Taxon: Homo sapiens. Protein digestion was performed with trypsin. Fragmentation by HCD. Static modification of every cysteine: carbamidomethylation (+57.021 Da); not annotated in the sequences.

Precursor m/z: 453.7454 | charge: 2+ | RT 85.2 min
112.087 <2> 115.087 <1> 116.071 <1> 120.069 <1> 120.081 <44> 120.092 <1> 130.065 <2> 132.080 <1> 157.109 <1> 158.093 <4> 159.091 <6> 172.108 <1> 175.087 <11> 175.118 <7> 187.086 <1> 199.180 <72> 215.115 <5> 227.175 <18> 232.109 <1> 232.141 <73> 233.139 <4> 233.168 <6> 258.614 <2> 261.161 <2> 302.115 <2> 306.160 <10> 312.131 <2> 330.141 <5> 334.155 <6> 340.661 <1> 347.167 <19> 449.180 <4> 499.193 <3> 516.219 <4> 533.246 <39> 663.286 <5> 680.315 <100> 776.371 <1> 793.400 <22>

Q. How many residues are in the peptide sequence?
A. The peptide has 7 residues.

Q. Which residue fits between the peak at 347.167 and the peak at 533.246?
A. The two peaks differ by 186.079; this matches tryptophan (W), residue mass 186.079.

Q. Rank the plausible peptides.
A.
1. LLFWDGR - high, 99%

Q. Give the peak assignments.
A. 112.087 [R-NH3 immonium]; 120.081 [F immonium]; 157.109 [y1-H2O]; 158.093 [y1-NH3]; 159.091 [W immonium]; 175.118 [y1]; 199.180 [a2]; 215.115 [y2-NH3]; 227.175 [b2]; 232.141 [y2]; 258.614 [y4-NH3²⁺]; 261.161 [LF internal]; 302.115 [WD internal]; 306.160 [FW-CO internal]; 330.141 [y3-NH3]; 334.155 [FW internal]; 340.661 [y5²⁺]; 347.167 [y3]; 449.180 [FWD internal]; 516.219 [y4-NH3]; 533.246 [y4]; 663.286 [y5-NH3]; 680.315 [y5]; 776.371 [y6-NH3]; 793.400 [y6]

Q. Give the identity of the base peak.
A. m/z 680.315 represents y5, namely the last 5 residues (FWDGR), charge 1+.